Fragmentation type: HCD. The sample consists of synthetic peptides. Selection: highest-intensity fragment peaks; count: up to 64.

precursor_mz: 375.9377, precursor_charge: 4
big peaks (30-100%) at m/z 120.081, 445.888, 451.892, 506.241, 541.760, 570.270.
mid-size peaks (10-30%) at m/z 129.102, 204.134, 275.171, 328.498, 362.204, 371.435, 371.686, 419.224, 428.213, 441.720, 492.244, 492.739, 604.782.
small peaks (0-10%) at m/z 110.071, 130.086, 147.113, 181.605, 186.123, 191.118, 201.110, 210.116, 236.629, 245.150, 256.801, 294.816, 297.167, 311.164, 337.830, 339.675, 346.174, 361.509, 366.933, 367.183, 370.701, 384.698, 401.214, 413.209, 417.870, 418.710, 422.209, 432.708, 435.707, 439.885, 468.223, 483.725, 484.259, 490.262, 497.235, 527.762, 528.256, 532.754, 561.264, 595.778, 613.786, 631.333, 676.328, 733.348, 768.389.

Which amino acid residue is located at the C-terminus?
Lysine, symbol K.

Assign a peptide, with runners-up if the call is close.
FARAAGGHGGEAGSAGK, 0.99

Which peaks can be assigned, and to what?
110.071 = imm(H), 120.081 = imm(F), 129.102 = y1-H2O, 130.086 = y1-NH3, 147.113 = y1, 181.605 = y4 2+, 186.123 = y2-H2O, 191.118 = a2, 201.110 = y5-H2O 2+, 204.134 = y2, 210.116 = y5 2+, 236.629 = y6-H2O 2+, 256.801 = b8 3+, 275.171 = y3, 294.816 = b10 3+, 337.830 = b11 3+, 361.509 = b12 3+, 362.204 = y4, 371.435 = p-H2O 4+, 371.686 = p-NH3 4+, 384.698 = b8 2+, 401.214 = y5-H2O, 413.209 = b9 2+, 419.224 = y5, 428.213 = y15 3+, 435.707 = y10 2+, 441.720 = b10 2+, 451.892 = y16 3+, 483.725 = y12-H2O 2+, 490.262 = y6, 497.235 = b11-H2O 2+, 506.241 = b11 2+, 532.754 = b12-H2O 2+, 541.760 = b12 2+, 561.264 = b13-H2O 2+, 570.270 = b13 2+, 604.782 = b14-H2O 2+, 613.786 = b14 2+, 631.333 = b7, 676.328 = y8, 733.348 = y9, 768.389 = b8

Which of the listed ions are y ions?
y1, y2, y3, y4, y5, y6, y8, y9, y10, y15 and y16.

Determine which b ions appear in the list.
b7, b8, b9, b10, b11, b12, b13 and b14.